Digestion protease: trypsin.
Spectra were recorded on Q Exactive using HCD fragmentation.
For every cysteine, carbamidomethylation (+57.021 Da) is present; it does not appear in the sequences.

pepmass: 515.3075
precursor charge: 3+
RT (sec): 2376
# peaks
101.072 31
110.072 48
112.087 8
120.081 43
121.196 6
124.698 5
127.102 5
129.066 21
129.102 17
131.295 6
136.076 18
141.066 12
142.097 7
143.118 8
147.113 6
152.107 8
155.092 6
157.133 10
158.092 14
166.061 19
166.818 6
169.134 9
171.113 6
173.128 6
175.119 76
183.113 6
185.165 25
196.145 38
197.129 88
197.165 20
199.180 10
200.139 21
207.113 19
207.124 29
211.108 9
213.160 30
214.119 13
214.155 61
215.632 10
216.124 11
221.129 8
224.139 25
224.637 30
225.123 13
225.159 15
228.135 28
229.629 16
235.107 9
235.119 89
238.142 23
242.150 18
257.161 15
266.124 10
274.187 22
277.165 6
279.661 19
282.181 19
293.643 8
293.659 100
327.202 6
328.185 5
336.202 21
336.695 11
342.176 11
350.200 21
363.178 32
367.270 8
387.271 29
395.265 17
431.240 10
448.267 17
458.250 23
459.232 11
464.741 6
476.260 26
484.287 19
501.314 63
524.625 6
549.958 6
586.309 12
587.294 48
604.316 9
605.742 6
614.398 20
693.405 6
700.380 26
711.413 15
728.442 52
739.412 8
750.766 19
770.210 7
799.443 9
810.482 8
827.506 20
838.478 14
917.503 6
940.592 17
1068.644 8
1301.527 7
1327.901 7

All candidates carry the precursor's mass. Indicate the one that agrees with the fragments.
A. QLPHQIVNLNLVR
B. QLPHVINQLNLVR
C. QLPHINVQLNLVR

A: QLPHQIVNLNLVR. Number of matched b and y ions: 12 for A, 8 for B and 8 for C.

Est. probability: 99%
Annotated peaks: 293.659 [b5-H2O^2+], 235.119 [internal PH], 175.119 [y1], 501.314 [y4], 214.155 [a2], 728.442 [y6], 587.294 [b5-NH3], 110.072 [imm H], 363.178 [internal PHQ], 101.072 [a1], 213.160 [internal IV], 207.124 [internal PH-CO], 387.271 [y3], 228.135 [internal NL], 700.380 [b6-NH3], 476.260 [b4], 185.165 [internal IV-CO], 224.139 [b2-H2O], 458.250 [b4-H2O], 274.187 [y2], 200.139 [internal NL-CO], 350.200 [b6-H2O^2+], 614.398 [y5], 827.506 [y7], 484.287 [y4-NH3], 242.150 [b2], 448.267 [a4], 940.592 [y8], 229.629 [b4-H2O^2+], 257.161 [y2-NH3], 711.413 [y6-NH3], 158.092 [y1-NH3], 214.119 [internal VN], 225.123 [b2-NH3], 586.309 [b5-H2O], 342.176 [internal NLN], 459.232 [b4-NH3], 266.124 [internal HQ], 604.316 [b5], 799.443 [b7-NH3], 1068.644 [y9], 810.482 [y7-NH3], 112.087 [imm R-NH3], 327.202 [internal IVN]